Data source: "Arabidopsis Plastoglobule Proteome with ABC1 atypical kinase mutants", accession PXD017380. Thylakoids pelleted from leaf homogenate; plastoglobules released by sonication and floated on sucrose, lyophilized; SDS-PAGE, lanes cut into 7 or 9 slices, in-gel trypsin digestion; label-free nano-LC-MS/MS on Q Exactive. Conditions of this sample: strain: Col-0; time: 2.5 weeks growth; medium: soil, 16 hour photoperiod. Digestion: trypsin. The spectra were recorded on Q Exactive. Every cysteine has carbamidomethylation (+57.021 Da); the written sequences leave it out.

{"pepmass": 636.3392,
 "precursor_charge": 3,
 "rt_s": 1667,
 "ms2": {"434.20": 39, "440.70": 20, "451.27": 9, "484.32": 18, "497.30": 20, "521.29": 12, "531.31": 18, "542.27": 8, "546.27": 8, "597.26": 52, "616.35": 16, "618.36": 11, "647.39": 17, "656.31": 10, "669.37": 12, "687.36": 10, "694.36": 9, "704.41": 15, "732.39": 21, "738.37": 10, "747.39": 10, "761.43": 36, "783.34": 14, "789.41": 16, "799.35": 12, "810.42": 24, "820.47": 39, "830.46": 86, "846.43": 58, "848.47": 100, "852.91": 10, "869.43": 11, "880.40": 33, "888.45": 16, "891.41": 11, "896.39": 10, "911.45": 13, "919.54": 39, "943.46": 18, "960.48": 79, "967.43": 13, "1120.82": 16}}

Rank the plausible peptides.
1. TRIIYGGSVNGGNSAELAK - firm

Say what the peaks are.
484.32: b4+, 531.31: y5+, 647.39: b5+, 704.41: b6+, 732.39: y7+, 761.43: b7+, 789.41: y8+, 820.47: a8+, 830.46: b8-H2O+, 846.43: y9+, 848.47: b8+, 943.46: y10-NH3+, 960.48: y10+

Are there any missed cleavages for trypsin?
1 left uncut: after R2.